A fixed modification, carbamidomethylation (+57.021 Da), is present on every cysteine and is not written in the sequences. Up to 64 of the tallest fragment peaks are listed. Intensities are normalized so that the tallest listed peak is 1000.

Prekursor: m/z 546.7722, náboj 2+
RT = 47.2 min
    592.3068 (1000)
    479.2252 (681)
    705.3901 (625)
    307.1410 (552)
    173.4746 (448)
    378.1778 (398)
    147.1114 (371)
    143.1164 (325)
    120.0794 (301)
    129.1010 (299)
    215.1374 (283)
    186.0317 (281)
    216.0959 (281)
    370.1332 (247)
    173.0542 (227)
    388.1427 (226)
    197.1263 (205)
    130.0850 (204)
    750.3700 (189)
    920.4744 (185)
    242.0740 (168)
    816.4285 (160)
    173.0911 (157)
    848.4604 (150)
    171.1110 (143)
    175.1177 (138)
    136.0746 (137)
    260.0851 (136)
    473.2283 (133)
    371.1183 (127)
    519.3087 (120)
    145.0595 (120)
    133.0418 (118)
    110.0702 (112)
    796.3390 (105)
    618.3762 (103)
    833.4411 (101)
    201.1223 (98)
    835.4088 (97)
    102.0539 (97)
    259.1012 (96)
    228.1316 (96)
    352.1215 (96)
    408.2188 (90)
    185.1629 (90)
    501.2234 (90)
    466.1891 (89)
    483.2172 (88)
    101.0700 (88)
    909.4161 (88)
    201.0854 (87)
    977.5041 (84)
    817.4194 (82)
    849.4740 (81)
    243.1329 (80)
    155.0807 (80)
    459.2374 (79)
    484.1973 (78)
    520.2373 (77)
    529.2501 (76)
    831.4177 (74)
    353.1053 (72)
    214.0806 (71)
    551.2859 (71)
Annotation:
y5: 592.3068
y4: 479.2252
y6: 705.3901
y2: 307.1410
y3: 378.1778
y1: 147.1114
y1-H2O: 129.1010
int LT: 215.1374
int SQ: 216.0959
b4-H2O: 370.1332
b2: 173.0542
b4: 388.1427
int LT-H2O: 197.1263
y1-NH3: 130.0850
y8: 920.4744
b3-H2O: 242.0740
y7-NH3: 816.4285
int TA: 173.0911
b3: 260.0851
a5: 473.2283
b4-NH3: 371.1183
a2: 145.0595
immonium C(cam): 133.0418
y7: 833.4411
y7-H2O++: 408.2188
b5: 501.2234
b5-H2O: 483.2172
immonium Q: 101.0700
y9: 977.5041
int TA-H2O: 155.0807
b5-NH3: 484.1973
Proposed peptide: N[Deamidated]GSQILTACK [0.99]
Elemental formula: C44H77N13O17S | Monoisotopic mass: 1091.5281 Da | Intensity explained: 64% | Neutral mass: 1091.530 Da | Order not shown by the fragments: none

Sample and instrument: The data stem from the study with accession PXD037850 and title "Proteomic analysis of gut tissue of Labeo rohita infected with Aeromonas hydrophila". The material is from Labeo rohita. Conditions of this sample: material: intestine tissue; treatment: vehicle (PBS injection); time: 48 hours post infection. The digest was prepared with trypsin. Acquisition: HCD on Orbitrap Fusion.